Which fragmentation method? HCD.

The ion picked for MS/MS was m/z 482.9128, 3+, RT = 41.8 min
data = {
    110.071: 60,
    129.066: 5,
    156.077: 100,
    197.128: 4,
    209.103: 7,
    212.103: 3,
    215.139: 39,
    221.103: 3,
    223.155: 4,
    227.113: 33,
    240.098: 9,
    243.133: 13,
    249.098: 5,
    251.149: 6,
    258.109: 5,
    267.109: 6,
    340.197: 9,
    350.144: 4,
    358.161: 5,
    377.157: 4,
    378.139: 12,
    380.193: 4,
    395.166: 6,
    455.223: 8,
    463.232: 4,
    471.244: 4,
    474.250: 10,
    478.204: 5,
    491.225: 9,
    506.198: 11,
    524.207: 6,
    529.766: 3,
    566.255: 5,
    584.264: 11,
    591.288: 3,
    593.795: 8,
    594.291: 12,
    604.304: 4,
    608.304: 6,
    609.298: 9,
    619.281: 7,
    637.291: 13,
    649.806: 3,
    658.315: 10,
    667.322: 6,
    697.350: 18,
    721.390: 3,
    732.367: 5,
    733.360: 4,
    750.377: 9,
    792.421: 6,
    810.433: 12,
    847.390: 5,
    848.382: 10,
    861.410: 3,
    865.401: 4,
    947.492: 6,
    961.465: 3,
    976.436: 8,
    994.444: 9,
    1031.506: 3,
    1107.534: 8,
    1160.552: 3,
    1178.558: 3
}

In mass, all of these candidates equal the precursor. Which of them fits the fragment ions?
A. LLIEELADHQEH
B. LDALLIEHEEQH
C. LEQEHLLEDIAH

It's C: LEQEHLLEDIAH.

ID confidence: 0.99
Assignments: 156.077 y1 | 227.113 y2 | 340.197 y3 | 455.223 y4 | 584.264 y5 | 697.350 y6 | 810.433 y7 | 947.492 y8 | 474.250 y8++ | 667.322 y11++ | 243.133 b2 | 637.291 b5 | 750.377 b6 | 1107.534 b9 | 209.103 y2-H2O | 566.255 y5-H2O | 792.421 y7-H2O | 529.766 y9-H2O++ | 593.795 y10-H2O++ | 594.291 y10-NH3++ | 658.315 y11-H2O++ | 619.281 b5-H2O | 732.367 b6-H2O | 215.139 a2 | 609.298 a5 | 223.155 internal HL-CO | 240.098 internal EQ-H2O | 249.098 internal EH-H2O | 251.149 internal HL | 258.109 internal EQ | 267.109 internal EH | 358.161 internal LED | 377.157 internal QEH-H2O | 380.193 internal EHL | 395.166 internal QEH | 471.244 internal LLED | 524.207 internal EQEH | 110.071 Imm-H